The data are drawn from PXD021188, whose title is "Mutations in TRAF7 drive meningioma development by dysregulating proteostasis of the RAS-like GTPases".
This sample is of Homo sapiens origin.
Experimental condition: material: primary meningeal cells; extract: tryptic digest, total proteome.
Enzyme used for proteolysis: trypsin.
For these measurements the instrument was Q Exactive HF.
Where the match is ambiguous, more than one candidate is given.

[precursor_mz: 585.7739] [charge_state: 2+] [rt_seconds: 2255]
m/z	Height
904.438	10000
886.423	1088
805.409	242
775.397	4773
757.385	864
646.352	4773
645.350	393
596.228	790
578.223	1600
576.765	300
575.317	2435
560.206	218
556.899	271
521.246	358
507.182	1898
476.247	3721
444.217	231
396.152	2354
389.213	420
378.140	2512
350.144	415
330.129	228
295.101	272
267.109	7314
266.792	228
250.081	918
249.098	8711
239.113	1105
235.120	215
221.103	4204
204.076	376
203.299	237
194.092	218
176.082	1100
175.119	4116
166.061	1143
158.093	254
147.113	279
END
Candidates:
* EHEEAVSVDR | 0.99
Chemical formula: C47H75N15O20; Theoretical neutral mass: 1169.5313 Da; Explained intensity: 84%; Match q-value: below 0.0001; Source protein: S-methyl-5'-thioadenosine phosphorylase (MTAP, Q13126); Residues: 226-235; Precursor neutral mass: 1169.533 Da
Labelled peaks:
mz,ion
904.438,y8
249.098,b2-H2O
267.109,b2
646.352,y6
775.397,y7
175.119,y1
476.247,y4
378.140,b3-H2O
575.317,y5
396.152,b3
507.182,b4-H2O
578.223,b5-H2O
239.113,a2
886.423,y8-H2O
757.385,y7-H2O
596.228,b5
389.213,y3
521.246,y9++
576.765,precursor-H2O++
158.093,y1-NH3
330.129,internal EEA